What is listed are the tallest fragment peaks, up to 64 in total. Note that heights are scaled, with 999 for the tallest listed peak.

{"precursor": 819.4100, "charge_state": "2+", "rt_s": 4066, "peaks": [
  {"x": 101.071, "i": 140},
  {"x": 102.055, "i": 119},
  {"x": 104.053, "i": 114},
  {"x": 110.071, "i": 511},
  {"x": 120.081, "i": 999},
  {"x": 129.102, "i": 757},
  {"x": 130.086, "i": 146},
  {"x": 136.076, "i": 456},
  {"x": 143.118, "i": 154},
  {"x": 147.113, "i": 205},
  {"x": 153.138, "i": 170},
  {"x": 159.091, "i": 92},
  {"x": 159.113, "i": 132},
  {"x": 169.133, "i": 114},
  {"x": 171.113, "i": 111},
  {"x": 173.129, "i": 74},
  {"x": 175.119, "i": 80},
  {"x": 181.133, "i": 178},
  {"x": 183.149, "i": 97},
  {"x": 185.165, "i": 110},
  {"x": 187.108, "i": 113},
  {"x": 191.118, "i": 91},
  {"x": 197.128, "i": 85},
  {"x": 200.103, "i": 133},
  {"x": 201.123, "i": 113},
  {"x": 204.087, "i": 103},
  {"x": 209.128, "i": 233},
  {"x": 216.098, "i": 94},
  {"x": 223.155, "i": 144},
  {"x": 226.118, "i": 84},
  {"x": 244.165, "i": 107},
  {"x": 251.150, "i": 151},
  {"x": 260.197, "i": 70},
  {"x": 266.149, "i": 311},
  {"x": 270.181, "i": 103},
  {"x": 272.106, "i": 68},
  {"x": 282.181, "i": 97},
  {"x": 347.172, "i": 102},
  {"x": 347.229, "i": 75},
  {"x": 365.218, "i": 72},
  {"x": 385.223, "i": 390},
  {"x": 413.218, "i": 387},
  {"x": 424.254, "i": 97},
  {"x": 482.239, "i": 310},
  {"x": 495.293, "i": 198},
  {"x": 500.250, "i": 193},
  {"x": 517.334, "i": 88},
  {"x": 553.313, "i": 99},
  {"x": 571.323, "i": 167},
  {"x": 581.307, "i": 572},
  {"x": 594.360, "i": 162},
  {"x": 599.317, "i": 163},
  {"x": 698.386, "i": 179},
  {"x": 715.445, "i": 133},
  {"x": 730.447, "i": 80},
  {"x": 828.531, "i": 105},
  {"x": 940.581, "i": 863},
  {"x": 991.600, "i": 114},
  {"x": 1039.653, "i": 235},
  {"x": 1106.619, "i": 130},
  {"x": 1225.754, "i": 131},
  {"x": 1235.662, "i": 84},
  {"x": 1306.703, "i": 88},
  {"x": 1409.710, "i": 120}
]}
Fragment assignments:
mz,ion
175.119,y1
715.445,y6
828.531,y7
991.600,y8
1106.619,y9
1235.662,y10
1306.703,y11
1409.710,y12
385.223,y3-NH3
102.055,imm(E)
104.053,imm(M)
136.076,imm(Y)
Plausible peptides:
1) MPCAEDYLSLILNR	0.90
PTMs: none; Elemental formula: C71H116N18O22S2; Bond coverage: 8 of 13; Measured neutral mass: 1636.805 Da

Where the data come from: The peptides result from digestion with trypsin. The spectra were recorded on Q Exactive HF-X.